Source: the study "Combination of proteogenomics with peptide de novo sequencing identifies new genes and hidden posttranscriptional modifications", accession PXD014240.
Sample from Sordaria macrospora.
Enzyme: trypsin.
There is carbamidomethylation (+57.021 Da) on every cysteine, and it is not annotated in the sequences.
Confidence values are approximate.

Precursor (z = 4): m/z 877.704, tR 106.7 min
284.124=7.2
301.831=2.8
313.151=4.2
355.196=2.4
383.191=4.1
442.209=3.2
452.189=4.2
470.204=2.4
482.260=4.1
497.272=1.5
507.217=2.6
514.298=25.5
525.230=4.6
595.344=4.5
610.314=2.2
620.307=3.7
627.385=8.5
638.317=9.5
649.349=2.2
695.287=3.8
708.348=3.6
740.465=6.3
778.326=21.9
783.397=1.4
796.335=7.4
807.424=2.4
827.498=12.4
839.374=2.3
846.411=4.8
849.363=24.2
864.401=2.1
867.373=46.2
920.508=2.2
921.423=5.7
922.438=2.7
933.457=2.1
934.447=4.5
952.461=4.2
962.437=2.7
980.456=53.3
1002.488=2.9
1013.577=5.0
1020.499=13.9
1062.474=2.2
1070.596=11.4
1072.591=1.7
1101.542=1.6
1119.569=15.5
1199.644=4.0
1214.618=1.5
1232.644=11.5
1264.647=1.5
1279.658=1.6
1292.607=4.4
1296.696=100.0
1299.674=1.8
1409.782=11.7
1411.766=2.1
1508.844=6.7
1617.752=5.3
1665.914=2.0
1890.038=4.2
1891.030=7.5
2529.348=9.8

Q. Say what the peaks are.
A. 514.30 y4, 627.39 y5, 740.47 y6, 827.50 y7, 1013.58 y8, 1070.60 y9, 1199.64 y10, 1296.70 y11, 1409.78 y12, 1508.84 y13, 1891.03 y17, 452.19 b5, 695.29 b7, 796.34 b8, 867.37 b9, 980.46 b10, 1292.61 b14, 1617.75 b17, 922.44 b19^2+, 497.27 y4-17, 1279.66 y11-17, 778.33 b8-18, 849.36 b9-18, 962.44 b10-18, 839.37 a9, 952.46 a10, 284.12 int(PEG), 313.15 int(PAGS), 383.19 int(PEGV), 470.20 int(PEGW), 482.26 int(PEGVV), 525.23 int(PAGSPD), 595.34 int(PEGVVI)

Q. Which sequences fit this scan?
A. HGAADWGTAIPAGSPDLPEGVVIPEGWSLLPLER (0.99)